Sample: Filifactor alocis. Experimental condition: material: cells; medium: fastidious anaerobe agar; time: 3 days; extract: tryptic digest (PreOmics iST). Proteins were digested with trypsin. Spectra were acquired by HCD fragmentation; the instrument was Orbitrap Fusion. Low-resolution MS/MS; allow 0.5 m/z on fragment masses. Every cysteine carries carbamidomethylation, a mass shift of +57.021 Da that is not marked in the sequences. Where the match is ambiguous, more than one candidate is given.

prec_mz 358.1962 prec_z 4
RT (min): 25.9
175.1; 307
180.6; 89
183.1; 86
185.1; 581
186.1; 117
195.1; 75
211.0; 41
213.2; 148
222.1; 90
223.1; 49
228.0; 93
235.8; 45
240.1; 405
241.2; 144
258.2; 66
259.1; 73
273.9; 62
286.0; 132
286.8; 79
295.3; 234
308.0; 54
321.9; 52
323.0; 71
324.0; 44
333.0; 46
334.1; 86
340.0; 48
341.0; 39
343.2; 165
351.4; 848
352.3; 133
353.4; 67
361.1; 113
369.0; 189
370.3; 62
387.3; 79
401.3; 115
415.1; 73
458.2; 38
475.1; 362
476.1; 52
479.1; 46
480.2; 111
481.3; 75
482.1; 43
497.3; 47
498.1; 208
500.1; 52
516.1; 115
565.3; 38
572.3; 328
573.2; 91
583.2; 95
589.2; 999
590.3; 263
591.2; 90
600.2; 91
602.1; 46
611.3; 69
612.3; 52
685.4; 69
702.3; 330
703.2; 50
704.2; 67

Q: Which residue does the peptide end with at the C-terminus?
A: It is arginine (R).

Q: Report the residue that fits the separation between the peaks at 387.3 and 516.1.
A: The separation is 128.8, consistent with glutamate (E) at residue mass 129.0.

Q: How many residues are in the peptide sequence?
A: Number of residues: 12.

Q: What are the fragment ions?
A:
175.1,y1
180.6,y3^2
475.1,y4
589.2,y5
295.3,y5^2
702.3,y6
351.4,y6^2
401.3,y7^2
258.2,b2
387.3,b3
516.1,b4
240.1,b2-H2O
369.0,b3-H2O
498.1,b4-H2O
611.3,b5-H2O
476.1,y4 isotope
590.3,y5 isotope
703.2,y6 isotope

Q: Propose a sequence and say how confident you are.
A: EKEEIVLNDGKR (confidence 0.99)

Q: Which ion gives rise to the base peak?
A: Peak m/z 589.2 -> y5: the last 5 residues (NDGKR), charge 1+.

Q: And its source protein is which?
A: Copper amine oxidase domain protein (HMPREF0389_01546, D6GTV7), residues 510 to 521.